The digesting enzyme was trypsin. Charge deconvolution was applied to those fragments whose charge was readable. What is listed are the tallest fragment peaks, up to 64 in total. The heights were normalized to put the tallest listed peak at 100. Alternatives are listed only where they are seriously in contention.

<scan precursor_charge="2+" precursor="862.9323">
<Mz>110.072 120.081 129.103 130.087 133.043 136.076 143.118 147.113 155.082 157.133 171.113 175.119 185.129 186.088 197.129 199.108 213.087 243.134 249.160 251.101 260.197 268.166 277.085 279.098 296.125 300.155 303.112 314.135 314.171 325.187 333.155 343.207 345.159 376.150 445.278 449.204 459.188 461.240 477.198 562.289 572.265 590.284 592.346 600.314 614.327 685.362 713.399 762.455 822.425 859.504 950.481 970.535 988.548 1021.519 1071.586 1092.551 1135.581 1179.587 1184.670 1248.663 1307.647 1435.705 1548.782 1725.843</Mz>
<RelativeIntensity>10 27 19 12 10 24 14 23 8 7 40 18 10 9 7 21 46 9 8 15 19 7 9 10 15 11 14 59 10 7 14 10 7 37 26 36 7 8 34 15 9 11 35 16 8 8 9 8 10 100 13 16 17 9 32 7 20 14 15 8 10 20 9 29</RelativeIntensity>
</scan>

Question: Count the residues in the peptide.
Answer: 15 residues in total.

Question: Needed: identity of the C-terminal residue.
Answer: K = lysine.

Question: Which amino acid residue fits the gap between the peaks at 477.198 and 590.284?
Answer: Difference 113.086, in line with leucine or isoleucine (L/I) (residue mass 113.084).

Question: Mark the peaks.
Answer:
147.113: y1+ +K
260.197: y2+ +L
445.278: y4+ +GQ
592.346: y5+ +F
762.455: y7+ +GI
859.504: y8+ +P
988.548: y9+ +E
1135.581: y10+ +M[+15.9949]
1248.663: y11+ +I
199.108: b2+ +TP
314.135: b3+ +D
477.198: b4+ +Y
590.284: b5+ +I
129.103: y1-H2O+
130.087: y1-NH3+
970.535: y9-H2O+
1071.586: y10-CH4SO+
1184.670: y11-CH4SO+
296.125: b3-H2O+
459.188: b4-H2O+
171.113: a2+
449.204: a4+
562.289: a5+
155.082: internal-PG
186.088: internal-GQ
213.087: internal-PD
251.101: internal-DY-CO
268.166: internal-PGI
277.085: internal-M[+15.9949]E
279.098: internal-DY
333.155: internal-FGQ
376.150: internal-PDY
600.314: internal-PGIFGQ
120.081: immonium F
136.076: immonium Y

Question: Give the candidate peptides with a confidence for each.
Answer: {"TPDYIM[+15.9949]EPGIFGQLK": "99%"}